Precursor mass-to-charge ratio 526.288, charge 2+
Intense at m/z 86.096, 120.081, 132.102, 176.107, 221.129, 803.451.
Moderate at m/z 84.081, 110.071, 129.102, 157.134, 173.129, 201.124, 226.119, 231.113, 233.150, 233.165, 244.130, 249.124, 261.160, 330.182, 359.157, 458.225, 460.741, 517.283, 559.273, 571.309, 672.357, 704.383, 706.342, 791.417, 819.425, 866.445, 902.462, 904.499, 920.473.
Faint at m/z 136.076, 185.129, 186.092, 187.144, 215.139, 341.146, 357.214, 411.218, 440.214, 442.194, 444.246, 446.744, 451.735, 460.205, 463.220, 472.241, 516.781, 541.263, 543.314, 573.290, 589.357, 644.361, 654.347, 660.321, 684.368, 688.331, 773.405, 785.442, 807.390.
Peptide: FTVDKDITL [firm, 99%]
PTMs: none
Calculated monoisotopic mass: 1050.5597 Da
Protein match: Kinesin-1 heavy chain (KIF5B, P33176)
Position in protein: 390-398
Neutral mass: 1050.561 Da
Explained peaks: 84.081 -> imm(K-NH3), 86.096 -> imm(L/I), 120.081 -> imm(F), 132.102 -> y1, 173.129 -> internal TV-CO, 201.124 -> internal TV, 215.139 -> y2-H2O, 221.129 -> a2, 231.113 -> b2-H2O, 233.150 -> y2, 244.130 -> internal DK, 249.124 -> b2, 330.182 -> b3-H2O, 357.214 -> internal KDI, 359.157 -> internal DKD, 444.246 -> internal TVDK, 451.735 -> b8-H2O^2, 458.225 -> internal VDKD, 460.741 -> b8^2, 463.220 -> b4, 472.241 -> internal DKDI, 517.283 -> precursor-H2O^2, 589.357 -> y5, 688.331 -> b6-H2O, 704.383 -> y6, 706.342 -> b6, 785.442 -> y7-H2O, 803.451 -> y7, 819.425 -> b7, 902.462 -> b8-H2O, 904.499 -> y8, 920.473 -> b8

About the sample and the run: organism=Homo sapiens. The sample: run type: fraction series; strain: SK-N-MC expressing HLA-A*02:01; material: cells; health: Ewing sarcoma; treatment: interferon gamma; dose: 100 IU/mL; time: 24 h; extract: HLA class I peptides (bb7.2 immunoprecipitation); fraction: 2. Take into account that no protease digestion was applied to these peptides. Fragmentation by HCD; spectra measured on Orbitrap Fusion.